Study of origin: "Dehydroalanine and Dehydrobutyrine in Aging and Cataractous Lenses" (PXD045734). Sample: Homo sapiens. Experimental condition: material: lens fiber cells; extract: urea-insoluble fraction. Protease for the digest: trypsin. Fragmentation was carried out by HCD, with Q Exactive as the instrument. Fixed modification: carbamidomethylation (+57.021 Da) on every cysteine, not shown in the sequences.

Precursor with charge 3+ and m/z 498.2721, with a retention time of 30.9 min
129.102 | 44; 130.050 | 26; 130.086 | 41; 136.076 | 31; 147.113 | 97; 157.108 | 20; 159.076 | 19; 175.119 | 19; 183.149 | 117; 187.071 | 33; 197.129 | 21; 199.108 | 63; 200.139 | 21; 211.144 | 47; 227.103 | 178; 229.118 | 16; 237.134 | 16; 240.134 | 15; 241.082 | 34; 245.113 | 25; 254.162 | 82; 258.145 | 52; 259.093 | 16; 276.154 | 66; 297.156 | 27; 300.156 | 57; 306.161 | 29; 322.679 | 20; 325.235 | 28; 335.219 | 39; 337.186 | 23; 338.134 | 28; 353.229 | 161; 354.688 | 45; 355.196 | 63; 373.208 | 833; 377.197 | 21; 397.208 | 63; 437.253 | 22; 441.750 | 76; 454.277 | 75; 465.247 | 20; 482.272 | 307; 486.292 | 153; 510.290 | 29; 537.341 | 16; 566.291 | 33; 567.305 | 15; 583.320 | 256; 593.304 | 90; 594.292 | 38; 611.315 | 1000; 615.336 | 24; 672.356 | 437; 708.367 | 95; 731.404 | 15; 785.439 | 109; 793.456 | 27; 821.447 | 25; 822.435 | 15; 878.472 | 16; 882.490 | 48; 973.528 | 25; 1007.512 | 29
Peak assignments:
y1+: 147.113
y2+: 276.154
y3+: 373.208
y4+: 486.292
y5+: 615.336
y6+: 672.356
y7+: 785.439
y8+: 882.490
y8++: 441.750
b2+: 254.162
b3+: 353.229
b4+: 482.272
b5+: 611.315
b5++: 306.161
b6+: 708.367
b6++: 354.688
b7+: 821.447
b8+: 878.472
b9+: 1007.512
y1-H2O+: 129.102
y1-NH3+: 130.086
y2-H2O+: 258.145
y3-H2O+: 355.196
b2-NH3+: 237.134
b3-H2O+: 335.219
b4-NH3+: 465.247
b5-H2O+: 593.304
b5-NH3+: 594.292
b5-H2O++: 297.156
a3+: 325.235
a4+: 454.277
a5+: 583.320
a7+: 793.456
internal GE-CO: 159.076
internal PL-CO: 183.149
internal GE: 187.071
internal PV: 197.129
internal Q[+0.9840]P-CO: 199.108
internal PL: 211.144
internal Q[+0.9840]P: 227.103
internal VE: 229.118
internal EQ[+0.9840]-H2O: 241.082
internal EQ[+0.9840]: 259.093
internal LGE: 300.156
internal Q[+0.9840]PLG: 397.208
internal PLGEI: 510.290
First choice: RPVEQ[+0.9840]PLGEIPEK
Confidence in the match: confident
Mods: deamidation on Q5
Chemical formula: C66H109N17O22
Matched intensity: 93%
Bonds covered: 11 of 12
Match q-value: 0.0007
From protein: Gap junction alpha-8 protein (GJA8, P48165)
Location: 238-250
Protein's organism: Homo sapiens
Residues whose order the peaks leave open: R1-P2